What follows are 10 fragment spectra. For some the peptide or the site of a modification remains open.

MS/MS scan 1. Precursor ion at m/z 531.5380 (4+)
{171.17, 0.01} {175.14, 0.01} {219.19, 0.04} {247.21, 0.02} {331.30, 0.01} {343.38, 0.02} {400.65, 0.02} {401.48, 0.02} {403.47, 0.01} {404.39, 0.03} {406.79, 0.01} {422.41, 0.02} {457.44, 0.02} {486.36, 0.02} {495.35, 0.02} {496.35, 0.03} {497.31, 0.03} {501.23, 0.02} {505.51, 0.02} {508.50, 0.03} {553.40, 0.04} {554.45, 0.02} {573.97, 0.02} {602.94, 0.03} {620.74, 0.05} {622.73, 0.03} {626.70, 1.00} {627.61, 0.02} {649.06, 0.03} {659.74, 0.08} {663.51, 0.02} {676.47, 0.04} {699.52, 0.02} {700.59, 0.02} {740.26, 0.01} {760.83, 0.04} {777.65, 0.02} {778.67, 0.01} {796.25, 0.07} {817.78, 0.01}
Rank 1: VFRFITDNTVEERIVER
Match probability: 35%
Not ruled out: another sequence or form (prob. 65%)
Annotation:
219.19: a2
247.21: b2
626.70: y15+++
663.51: b5

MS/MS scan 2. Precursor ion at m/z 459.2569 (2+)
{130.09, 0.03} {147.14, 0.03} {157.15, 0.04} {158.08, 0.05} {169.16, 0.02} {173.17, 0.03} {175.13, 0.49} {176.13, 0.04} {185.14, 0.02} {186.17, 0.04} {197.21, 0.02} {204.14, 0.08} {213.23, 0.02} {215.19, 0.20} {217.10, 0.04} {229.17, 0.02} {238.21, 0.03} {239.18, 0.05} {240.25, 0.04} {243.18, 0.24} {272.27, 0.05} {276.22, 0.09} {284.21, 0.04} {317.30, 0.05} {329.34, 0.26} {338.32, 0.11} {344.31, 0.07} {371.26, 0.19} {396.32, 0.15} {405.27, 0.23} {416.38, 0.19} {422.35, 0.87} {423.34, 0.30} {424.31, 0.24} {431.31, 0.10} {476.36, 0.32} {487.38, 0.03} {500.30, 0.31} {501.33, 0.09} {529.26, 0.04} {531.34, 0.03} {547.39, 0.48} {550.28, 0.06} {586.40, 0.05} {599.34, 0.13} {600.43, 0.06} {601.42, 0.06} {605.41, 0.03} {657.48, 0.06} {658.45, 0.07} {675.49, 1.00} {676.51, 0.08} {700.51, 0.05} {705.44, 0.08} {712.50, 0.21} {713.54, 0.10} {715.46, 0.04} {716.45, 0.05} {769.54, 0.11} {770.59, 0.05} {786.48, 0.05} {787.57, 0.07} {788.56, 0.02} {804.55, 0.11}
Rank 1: IEQASLTR
Match probability: 85%
Not ruled out: another sequence or form (prob. 15%)
Annotation:
157.15: y1-H2O
175.13: y1
215.19: a2
243.18: b2
276.22: y2
329.34: y6-H2O++
338.32: y6++
371.26: b3
476.36: y4
529.26: b5
547.39: y5
657.48: y6-H2O
658.45: y6-NH3
675.49: y6
676.51: y6 iso1
715.46: a7
786.48: y7-H2O
804.55: y7

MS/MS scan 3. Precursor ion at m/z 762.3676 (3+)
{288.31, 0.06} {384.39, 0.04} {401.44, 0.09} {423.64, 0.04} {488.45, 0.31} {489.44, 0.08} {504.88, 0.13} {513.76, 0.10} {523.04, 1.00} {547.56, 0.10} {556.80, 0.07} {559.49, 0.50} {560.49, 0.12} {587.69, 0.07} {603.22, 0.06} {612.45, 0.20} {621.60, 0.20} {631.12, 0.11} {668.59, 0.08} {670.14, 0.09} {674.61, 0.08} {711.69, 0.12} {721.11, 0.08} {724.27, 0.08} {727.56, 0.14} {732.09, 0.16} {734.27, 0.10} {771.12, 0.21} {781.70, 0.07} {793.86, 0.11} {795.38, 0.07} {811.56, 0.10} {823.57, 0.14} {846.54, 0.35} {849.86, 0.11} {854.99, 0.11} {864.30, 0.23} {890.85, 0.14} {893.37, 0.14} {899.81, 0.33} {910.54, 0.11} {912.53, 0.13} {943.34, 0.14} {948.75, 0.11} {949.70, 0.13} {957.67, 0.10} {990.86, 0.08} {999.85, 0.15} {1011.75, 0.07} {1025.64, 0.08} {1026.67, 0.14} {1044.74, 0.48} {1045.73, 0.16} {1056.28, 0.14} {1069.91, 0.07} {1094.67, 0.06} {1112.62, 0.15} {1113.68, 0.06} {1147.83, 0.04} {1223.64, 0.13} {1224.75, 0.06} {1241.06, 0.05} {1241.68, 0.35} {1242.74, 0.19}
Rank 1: VFHYFESN(deam)SEPTTWASIIR
Match probability: 95%
Annotation:
288.31: y2
401.44: y3
488.45: y4
489.44: y4 iso1
523.04: y9++
556.80: b9++
559.49: y5
560.49: y5 iso1
587.69: y10++
612.45: b10-H2O++
621.60: b10++
631.12: y11++
670.14: b11++
727.56: y6-H2O
732.09: y13++
771.12: b13++
823.57: b6
846.54: y7
854.99: b14-H2O++
864.30: b14++
899.81: b15++
910.54: b7
943.34: b16++
999.85: b17++
1025.64: b8
1026.67: y9-H2O
1044.74: y9
1045.73: y9 iso1
1056.28: b18++
1094.67: b9-H2O
1112.62: b9
1113.68: b9 iso1
1223.64: b10-H2O
1224.75: b10-H2O iso1
1241.68: b10
1242.74: b10 iso1

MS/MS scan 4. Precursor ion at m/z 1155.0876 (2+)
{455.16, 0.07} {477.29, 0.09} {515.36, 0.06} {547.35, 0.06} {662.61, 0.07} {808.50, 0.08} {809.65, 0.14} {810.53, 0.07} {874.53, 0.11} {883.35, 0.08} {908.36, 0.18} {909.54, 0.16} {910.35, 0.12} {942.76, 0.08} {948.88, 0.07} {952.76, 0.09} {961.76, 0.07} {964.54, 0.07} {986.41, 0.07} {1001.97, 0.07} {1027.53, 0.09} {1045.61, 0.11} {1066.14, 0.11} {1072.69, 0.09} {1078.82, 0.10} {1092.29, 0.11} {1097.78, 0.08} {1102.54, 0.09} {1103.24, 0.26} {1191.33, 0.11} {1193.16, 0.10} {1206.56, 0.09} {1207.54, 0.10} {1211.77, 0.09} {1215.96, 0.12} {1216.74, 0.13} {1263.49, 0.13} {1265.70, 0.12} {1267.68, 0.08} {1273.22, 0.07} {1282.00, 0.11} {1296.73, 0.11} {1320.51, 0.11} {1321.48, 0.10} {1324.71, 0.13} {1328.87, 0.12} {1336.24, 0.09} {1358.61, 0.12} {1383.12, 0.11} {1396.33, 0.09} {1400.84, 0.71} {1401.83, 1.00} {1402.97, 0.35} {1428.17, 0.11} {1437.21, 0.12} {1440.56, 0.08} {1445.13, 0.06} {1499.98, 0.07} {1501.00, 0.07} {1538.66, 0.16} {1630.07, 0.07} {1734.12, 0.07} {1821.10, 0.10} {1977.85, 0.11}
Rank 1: (carb)-EFLTFEVPLNDSGSAGLGVSVK
Match probability: 35%
Not ruled out: another sequence or form (prob. 65%)
Annotation:
874.53: y10
961.76: y11
1216.74: b10-NH3
1400.84: y15
1499.98: y16
1501.00: y16 iso1
1821.10: b17

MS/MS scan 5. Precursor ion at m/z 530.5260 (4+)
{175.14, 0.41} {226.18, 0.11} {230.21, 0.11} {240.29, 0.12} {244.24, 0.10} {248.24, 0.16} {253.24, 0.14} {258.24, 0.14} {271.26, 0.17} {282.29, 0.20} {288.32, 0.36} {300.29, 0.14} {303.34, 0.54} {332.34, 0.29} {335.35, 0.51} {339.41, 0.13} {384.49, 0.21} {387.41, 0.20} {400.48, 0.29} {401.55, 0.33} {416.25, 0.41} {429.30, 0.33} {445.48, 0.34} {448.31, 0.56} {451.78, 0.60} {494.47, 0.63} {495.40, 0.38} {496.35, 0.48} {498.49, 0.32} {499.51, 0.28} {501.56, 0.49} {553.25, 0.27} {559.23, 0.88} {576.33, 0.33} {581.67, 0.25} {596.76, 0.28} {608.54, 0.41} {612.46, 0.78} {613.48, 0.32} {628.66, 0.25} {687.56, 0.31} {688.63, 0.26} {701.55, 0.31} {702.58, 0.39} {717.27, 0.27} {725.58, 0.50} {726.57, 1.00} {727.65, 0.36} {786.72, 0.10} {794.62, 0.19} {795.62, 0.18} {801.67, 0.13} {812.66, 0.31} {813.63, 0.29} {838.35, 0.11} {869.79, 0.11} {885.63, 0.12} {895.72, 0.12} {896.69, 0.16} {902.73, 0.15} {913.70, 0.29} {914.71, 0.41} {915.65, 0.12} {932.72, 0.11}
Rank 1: no reliable match

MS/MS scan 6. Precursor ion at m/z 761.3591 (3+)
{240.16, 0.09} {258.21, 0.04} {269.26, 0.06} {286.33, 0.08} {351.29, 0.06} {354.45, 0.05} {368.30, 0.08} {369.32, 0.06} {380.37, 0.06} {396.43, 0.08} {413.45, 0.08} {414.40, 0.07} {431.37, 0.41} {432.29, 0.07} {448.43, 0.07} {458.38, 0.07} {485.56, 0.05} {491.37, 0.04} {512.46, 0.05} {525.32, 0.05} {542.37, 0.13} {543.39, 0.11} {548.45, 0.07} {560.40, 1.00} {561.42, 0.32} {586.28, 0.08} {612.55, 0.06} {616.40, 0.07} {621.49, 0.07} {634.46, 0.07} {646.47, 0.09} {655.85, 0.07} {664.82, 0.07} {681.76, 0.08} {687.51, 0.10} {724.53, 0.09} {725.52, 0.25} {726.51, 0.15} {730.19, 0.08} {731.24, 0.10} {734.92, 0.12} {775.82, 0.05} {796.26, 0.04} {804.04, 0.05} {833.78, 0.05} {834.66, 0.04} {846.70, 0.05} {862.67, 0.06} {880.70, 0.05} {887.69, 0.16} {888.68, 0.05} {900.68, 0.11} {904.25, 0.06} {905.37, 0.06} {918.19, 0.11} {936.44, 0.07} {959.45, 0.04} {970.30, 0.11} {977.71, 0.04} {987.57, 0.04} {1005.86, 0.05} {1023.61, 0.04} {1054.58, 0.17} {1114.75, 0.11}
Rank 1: not identified

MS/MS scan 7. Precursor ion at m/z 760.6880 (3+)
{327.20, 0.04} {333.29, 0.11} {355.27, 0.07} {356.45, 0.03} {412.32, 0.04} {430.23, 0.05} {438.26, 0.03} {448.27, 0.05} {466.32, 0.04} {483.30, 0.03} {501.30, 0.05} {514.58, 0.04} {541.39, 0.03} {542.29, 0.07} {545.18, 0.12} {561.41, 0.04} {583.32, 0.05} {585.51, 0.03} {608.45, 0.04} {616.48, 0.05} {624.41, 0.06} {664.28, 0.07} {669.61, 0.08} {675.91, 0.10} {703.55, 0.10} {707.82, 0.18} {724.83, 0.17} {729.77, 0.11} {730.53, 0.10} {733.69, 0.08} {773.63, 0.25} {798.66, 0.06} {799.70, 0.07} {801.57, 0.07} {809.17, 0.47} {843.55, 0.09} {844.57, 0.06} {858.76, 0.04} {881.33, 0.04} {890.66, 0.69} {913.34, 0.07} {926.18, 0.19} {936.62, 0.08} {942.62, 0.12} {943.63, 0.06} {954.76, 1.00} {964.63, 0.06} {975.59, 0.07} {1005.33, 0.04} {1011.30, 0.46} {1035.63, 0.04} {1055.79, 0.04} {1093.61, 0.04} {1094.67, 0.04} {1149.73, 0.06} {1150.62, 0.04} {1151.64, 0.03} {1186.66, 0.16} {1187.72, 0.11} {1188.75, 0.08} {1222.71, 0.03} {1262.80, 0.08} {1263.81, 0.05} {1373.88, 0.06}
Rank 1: D(cam)SLGAYASQDANEQGQDLGKR
Match probability: 25%
Not ruled out: (cam)-DSLGAYASQDANEQGQDLGKR (prob. 15%); another sequence or form (prob. 60%)
Annotation (best match):
430.23: b4
483.30: b5-H2O
501.30: b5
608.45: y11++
664.28: b6
703.55: y20+++
729.77: y13++
773.63: y14++ or y7
809.17: y15++
890.66: y16++
926.18: y17++
954.76: y18++
1011.30: y19++

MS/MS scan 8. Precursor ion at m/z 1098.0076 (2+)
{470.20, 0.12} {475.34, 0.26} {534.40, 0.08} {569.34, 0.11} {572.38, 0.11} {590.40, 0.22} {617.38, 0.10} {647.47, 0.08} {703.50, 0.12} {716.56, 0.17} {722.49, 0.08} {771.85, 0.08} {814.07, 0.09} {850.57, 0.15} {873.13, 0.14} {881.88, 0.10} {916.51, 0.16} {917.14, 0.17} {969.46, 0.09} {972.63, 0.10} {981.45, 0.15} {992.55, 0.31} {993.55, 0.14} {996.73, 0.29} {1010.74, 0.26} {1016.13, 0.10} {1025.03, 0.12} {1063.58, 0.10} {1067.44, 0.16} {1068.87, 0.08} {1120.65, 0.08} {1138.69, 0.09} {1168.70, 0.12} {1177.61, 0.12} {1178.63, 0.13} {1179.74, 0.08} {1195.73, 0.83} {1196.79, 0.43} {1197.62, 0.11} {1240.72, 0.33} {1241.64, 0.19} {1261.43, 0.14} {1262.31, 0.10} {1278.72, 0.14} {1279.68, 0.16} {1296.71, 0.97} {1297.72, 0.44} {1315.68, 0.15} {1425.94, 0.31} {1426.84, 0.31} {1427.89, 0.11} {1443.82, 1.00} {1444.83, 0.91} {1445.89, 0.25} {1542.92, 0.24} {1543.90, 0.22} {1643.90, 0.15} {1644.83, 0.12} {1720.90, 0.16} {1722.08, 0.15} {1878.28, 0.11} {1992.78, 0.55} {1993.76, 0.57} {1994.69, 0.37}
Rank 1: FSESTTVFTGQC(cam)FIDRN(deam)GK
Match probability: 90%
Annotation:
475.34: y4
534.40: b5-H2O
572.38: y5-H2O
590.40: y5
703.50: y6
722.49: y12++
850.57: y7
873.13: y15++
916.51: y16++
992.55: y8-H2O
996.73: b17++
1010.74: y8
1120.65: y9-H2O
1138.69: y9
1168.70: b11-NH3
1177.61: y10-H2O
1178.63: y10-NH3
1179.74: y10-NH3 iso1
1195.73: y10
1196.79: y10 iso1
1278.72: y11-H2O
1279.68: y11-NH3
1296.71: y11
1297.72: y11 iso1
1443.82: y12
1444.83: y12 iso1
1542.92: y13
1543.90: y13 iso1
1643.90: y14
1644.83: y14 iso1
1720.90: b15
1722.08: b15 iso1

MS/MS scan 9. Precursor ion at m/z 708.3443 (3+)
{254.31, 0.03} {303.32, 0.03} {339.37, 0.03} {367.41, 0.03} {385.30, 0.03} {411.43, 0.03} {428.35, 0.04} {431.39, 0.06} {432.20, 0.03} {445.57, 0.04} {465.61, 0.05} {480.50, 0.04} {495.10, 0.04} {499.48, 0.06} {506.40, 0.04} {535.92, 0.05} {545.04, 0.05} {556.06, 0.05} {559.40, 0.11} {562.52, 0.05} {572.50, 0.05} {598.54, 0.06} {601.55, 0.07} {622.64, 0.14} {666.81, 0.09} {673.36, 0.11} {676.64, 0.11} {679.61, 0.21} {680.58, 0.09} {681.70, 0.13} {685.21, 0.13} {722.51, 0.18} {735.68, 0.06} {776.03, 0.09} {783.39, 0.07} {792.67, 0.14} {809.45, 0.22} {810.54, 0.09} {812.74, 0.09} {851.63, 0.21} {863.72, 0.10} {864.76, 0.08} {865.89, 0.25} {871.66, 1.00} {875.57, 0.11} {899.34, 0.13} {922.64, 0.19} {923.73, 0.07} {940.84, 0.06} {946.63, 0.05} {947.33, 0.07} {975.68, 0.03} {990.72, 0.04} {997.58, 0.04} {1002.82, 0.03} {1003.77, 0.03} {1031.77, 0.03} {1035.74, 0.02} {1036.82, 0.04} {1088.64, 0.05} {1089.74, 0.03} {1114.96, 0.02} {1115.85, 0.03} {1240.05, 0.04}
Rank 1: (cam)-IGELKSGDAC(cam)IAEYQQAGR
Match probability: 35%
Not ruled out: IGE(cam)LKSGDAC(cam)IAEYQQAGR (prob. 15%); IGELKSGD(cam)AC(cam)IAEYQQAGR (prob. 10%); IGELK(cam)SGDAC(cam)IAEYQQAGR (prob. 5%); another sequence or form (prob. 35%)
Annotation (best match):
303.32: y3
339.37: b3-H2O
431.39: y4
545.04: b10++
559.40: y5
601.55: b11++
722.51: y6
851.63: y7
922.64: y8
923.73: y8 iso1
946.63: b17++
1035.74: y9
1088.64: b10
1089.74: b10 iso1

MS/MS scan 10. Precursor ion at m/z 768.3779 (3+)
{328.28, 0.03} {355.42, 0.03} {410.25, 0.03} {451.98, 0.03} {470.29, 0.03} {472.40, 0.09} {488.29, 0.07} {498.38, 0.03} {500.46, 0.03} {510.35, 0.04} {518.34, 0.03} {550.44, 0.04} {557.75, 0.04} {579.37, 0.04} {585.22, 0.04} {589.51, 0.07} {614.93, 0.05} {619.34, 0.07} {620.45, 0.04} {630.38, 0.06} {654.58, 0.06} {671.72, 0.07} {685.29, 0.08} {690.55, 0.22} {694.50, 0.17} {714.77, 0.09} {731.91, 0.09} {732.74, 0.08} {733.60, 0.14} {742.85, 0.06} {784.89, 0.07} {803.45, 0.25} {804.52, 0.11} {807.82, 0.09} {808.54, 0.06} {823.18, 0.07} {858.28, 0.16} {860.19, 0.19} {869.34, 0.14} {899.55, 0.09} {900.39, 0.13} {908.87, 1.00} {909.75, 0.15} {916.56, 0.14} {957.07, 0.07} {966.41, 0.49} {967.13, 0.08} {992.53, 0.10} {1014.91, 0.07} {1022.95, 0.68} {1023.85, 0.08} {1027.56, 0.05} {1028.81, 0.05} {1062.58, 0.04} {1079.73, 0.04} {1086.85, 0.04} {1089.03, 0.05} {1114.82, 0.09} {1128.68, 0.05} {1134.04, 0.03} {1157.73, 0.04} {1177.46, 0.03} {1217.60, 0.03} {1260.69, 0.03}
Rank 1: D(cam)SLDPSFTHAMQLLTAEIEK
Match probability: 40%
Not ruled out: (cam)-DSLDPSFTHAMQLLTAEIEK (prob. 30%); another sequence or form (prob. 30%)
Annotation (best match):
470.29: b4-H2O
488.29: b4
518.34: y4
585.22: b5
589.51: y5
630.38: b11++
690.55: y6
694.50: b12++
803.45: y7
804.52: y7 iso1
858.28: b15++
860.19: y15++
899.55: y8-NH3 or y16-H2O++
908.87: y16++
916.56: y8
966.41: y17++
1022.95: y18++
1027.56: y9-NH3
1128.68: b10

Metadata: Origin (species): Homo sapiens. For digestion, trypsin was used. Spectrometer: LTQ Orbitrap Velos. The fragment scans are low resolution (about ±0.5 m/z).